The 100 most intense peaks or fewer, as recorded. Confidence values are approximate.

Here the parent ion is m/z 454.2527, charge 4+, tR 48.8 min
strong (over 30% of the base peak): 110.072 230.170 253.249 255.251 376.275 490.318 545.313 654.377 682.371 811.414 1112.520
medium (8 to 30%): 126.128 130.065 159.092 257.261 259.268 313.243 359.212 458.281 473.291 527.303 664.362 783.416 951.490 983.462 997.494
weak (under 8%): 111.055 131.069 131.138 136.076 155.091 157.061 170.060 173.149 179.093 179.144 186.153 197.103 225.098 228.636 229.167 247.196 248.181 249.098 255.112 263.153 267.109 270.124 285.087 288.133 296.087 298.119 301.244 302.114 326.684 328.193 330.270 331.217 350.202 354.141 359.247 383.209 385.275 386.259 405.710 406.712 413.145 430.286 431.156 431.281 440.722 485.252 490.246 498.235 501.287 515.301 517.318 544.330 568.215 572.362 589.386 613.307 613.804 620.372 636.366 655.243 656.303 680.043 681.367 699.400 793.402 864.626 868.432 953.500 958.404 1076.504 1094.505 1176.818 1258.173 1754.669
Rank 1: [TMT6plex]-EVSHEWDLVNK[TMT6plex]
ID confidence: high
Elemental formula: C76[13C]8H130N18[15N]2O24
Calculated monoisotopic mass: 1812.9776 Da
Intensity explained: 73%
Cleavages seen: 10 of 10
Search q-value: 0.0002
Observed mass: 1812.982 Da
Residues the ladder does not order: none
Fragment ions: immonium H (110.07), tag reporter (126.13), tag reporter (131.14), immonium W (159.09), SH-CO internal (197.10), SH internal (225.10), tag ion (230.17), HE-H2O internal (249.10), HE internal (267.11), WD internal (302.11), a1 (331.22), SHE internal (354.14), b1 (359.21), y1-NH3 (359.25), y1 (376.28), EWD-H2O internal (413.15), a2 (430.29), EWD internal (431.16), b2 (458.28), y2-NH3 (473.29), b6-H2O^2+ (490.25), y2 (490.32), a3 (517.32), b3-H2O (527.30), b3 (545.31), HEWD internal (568.22), y3-NH3 (572.36), y3 (589.39), b8^2+ (613.31), a4 (654.38), b4-H2O (664.36), b4 (682.37), a5 (783.42), b5-H2O (793.40), b5 (811.41), b6 (997.49), b7-H2O (1094.51), b7 (1112.52)

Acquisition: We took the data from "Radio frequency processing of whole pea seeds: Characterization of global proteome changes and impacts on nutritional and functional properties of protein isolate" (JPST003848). The sample was taken from Lathyrus oleraceus subsp. oleraceus. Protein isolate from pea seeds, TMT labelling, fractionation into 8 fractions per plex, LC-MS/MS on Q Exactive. Experimental condition: material: seed protein isolate. The protein sample was treated with trypsin for digestion. What were the spectra measured on? Q Exactive.